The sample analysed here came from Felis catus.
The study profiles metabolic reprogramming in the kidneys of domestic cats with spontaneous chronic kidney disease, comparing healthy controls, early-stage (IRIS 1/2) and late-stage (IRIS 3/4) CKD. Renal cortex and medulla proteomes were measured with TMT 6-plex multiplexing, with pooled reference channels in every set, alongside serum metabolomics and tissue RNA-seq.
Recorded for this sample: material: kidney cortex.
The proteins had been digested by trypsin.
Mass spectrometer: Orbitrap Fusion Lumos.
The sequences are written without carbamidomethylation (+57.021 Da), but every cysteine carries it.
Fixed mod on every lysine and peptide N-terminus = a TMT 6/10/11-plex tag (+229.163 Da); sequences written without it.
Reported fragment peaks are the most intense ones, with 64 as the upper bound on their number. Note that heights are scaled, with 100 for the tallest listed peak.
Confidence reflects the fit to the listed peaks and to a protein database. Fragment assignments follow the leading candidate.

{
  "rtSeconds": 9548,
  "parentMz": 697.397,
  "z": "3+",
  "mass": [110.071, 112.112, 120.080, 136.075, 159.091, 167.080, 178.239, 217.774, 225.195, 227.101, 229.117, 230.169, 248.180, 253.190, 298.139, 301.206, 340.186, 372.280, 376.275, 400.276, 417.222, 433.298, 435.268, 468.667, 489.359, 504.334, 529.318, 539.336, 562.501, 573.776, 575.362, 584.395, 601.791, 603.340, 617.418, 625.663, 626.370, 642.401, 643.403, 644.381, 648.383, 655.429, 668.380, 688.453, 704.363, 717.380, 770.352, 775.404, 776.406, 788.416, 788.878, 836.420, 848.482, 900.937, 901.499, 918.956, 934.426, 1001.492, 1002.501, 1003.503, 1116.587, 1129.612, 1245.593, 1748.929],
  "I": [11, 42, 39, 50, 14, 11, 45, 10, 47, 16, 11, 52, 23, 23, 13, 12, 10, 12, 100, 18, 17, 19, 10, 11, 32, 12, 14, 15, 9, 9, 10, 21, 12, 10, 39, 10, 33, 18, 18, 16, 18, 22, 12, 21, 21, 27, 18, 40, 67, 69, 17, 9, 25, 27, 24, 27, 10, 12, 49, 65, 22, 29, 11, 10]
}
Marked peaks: y1 = 376.275, b5 = 788.416, whole tag = 230.169, y3 = 617.418, y2 = 489.359, b8 = 1129.612, b4 = 717.380, y5 = 848.482, b6 = 901.499, y4 = 688.453, b3 = 603.340
Peptide: MIENAILDLCAQLK, very high, 99%
Formula: C86[13C]8H162N20[15N]2O26S2 | Calculated mass: 2089.1681 Da | Backbone bonds with an ion: 10 of 13 | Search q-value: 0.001 | From protein: Acyl-coenzyme A oxidase (ACOX3, A0ABI7Z2U2) | Location: 621-634 | Organism: Felis catus | Measured neutral mass: 2089.169 Da | Residues the ladder does not order: M1-E3, L7-D8